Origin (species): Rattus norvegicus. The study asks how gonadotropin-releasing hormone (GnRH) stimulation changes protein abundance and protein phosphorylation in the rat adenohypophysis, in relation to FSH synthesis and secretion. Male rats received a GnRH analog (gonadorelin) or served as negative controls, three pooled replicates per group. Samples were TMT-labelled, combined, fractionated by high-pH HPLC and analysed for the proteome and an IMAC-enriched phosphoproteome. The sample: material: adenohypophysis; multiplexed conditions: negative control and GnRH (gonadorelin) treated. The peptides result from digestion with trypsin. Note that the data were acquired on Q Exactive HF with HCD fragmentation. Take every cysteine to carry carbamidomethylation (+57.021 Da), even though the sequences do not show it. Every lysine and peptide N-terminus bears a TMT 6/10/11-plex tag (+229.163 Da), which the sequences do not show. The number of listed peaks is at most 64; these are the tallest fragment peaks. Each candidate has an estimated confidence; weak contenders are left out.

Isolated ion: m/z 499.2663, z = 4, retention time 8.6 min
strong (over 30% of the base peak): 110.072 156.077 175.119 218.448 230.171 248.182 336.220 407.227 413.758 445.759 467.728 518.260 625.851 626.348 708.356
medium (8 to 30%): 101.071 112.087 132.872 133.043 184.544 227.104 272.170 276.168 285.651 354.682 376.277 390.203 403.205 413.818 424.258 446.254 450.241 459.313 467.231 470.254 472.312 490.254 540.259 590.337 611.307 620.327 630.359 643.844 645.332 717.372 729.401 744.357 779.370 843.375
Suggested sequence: CQPEANKPAHNNR
Match probability: 99%
Elemental formula: C77[13C]8H138N26[15N]2O25S
Intensity explained: 44%
Protein: La ribonucleoprotein 1B (Larp1b, A0A8I5ZWA7)
Residues: 304-316
Measured neutral mass: 1993.036 Da
Order not fixed by the main ion series: P3-E4, N6-K7
Ion assignments:
* 175.119 = y1 +R
* 403.205 = y3 +NN
* 540.259 = y4 +H
* 611.307 = y5 +A
* 708.356 = y6 +P
* 354.682 = y6++
* 590.337 = y8++ +NK
* 625.851 = y9++ +A
* 390.203 = b1 +C
* 518.260 = b2 +Q
* 744.357 = b4 +PE
* 643.844 = b7++ +ANK
* 101.071 = imm(Q)
* 110.072 = imm(H)
* 112.087 = imm(R-NH3)
* 133.043 = imm(C(cam))
* 230.171 = whole tag
* 626.348 = y9++ isotope